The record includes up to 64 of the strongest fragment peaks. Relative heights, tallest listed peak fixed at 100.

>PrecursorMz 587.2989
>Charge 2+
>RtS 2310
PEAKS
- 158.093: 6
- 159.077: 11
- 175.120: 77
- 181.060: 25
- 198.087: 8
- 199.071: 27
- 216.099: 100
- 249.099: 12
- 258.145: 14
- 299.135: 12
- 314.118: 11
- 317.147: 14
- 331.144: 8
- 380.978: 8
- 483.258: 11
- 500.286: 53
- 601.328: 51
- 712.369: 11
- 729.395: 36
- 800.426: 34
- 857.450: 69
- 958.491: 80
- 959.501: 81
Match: SQTGAQTPIDR (prob. 0.65) / SQTGAQTPLDR (prob. 0.35)
Leucine and isoleucine cannot be told apart here.
Peak annotations for the leading candidate:
ion	m/z
y(1)	175.120
y(4)	500.286
y(5)	601.328
y(6)	729.395
y(7)	800.426
y(8)	857.450
y(9)	958.491
b(2)	216.099
b(3)	317.147
y(1)-NH3	158.093
y(4)-NH3	483.258
y(6)-NH3	712.369
b(2)-H2O	198.087
b(2)-NH3	199.071
b(3)-H2O	299.135
internal-TG	159.077
y(9) iso1	959.501

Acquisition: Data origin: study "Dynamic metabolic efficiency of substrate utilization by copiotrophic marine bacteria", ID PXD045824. The study's record names Alteromonas macleodii and Ruegeria pomeroyi DSS-3. Experimental condition: strain: DSS-3; material: cells; medium: acetate. Protease for the digest: trypsin. Analysis was carried out on Orbitrap Fusion.